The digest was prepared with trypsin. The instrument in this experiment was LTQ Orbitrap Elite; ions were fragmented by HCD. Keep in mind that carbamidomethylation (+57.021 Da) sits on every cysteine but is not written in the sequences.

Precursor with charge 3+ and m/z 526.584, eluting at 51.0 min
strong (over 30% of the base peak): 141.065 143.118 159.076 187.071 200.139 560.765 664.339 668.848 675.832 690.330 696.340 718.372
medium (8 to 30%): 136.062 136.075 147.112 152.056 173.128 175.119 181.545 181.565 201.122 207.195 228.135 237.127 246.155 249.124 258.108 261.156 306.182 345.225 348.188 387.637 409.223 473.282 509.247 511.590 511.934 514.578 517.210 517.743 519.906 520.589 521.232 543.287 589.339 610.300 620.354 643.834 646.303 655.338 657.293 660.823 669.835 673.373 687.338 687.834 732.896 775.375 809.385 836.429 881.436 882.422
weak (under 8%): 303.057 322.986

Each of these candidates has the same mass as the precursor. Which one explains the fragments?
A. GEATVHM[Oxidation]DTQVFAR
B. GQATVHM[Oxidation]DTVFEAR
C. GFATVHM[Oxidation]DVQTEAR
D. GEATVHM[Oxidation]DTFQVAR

Answer: D
Match counts for b and y ions: 10 for A, 2 for B, 3 for C and 12 for D.

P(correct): 0.99
Peaks accounted for: a2 at 159.076, y1 at 175.119, b2 at 187.071, y2 at 246.155, b3 at 258.108, y3 at 345.225, y4 at 473.282, parent-H2O^3 at 520.589, y9^2 at 560.765, y10^2 at 610.300, y5 at 620.354, y11^2 at 660.823, y12-CH4SO^2 at 664.339, y12-H2O^2 at 687.338, y12-NH3^2 at 687.834, y12^2 at 696.340, y7 at 836.429